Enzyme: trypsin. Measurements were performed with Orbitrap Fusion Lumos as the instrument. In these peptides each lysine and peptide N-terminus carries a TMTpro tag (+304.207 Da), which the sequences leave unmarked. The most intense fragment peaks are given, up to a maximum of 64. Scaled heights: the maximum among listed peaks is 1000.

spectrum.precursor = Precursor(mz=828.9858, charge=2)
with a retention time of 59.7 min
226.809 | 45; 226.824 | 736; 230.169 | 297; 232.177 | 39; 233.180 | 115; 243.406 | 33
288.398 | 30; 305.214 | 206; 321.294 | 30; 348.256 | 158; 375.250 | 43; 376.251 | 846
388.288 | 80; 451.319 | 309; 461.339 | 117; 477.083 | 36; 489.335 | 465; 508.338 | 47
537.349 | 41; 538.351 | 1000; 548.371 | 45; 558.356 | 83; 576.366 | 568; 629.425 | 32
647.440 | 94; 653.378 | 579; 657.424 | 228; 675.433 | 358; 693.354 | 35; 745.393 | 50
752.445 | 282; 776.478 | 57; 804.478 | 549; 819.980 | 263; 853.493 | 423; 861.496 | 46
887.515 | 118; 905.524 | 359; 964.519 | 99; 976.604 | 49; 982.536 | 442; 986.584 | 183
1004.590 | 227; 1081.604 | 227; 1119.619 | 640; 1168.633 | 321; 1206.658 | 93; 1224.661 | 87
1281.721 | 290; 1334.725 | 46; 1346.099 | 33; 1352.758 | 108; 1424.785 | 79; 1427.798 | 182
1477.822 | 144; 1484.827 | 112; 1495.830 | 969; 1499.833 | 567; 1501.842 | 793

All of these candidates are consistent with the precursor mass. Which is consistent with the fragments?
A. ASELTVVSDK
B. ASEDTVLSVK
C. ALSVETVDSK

C, that is, ALSVETVDSK.

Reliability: secure
Annotated peaks: 538.351 -> y2; 376.251 -> b1; 1119.619 -> b8; 653.378 -> y3; 576.366 -> b3; 804.478 -> b5; 489.335 -> b2; 982.536 -> y6; 853.493 -> y5; 905.524 -> b6; 675.433 -> b4; 1168.633 -> y8; 451.319 -> y1; 1281.721 -> y9; 752.445 -> y4; 819.980 -> precursor-H2O++; 657.424 -> b4-H2O; 1004.590 -> b7; 1081.604 -> y7; 305.214 -> cleaved tag; 986.584 -> b7-H2O; 348.256 -> a1; 887.515 -> b6-H2O; 461.339 -> a2; 964.519 -> y6-H2O; 647.440 -> a4; 1206.658 -> b9; 558.356 -> b3-H2O; 776.478 -> a5; 976.604 -> a7; 548.371 -> a3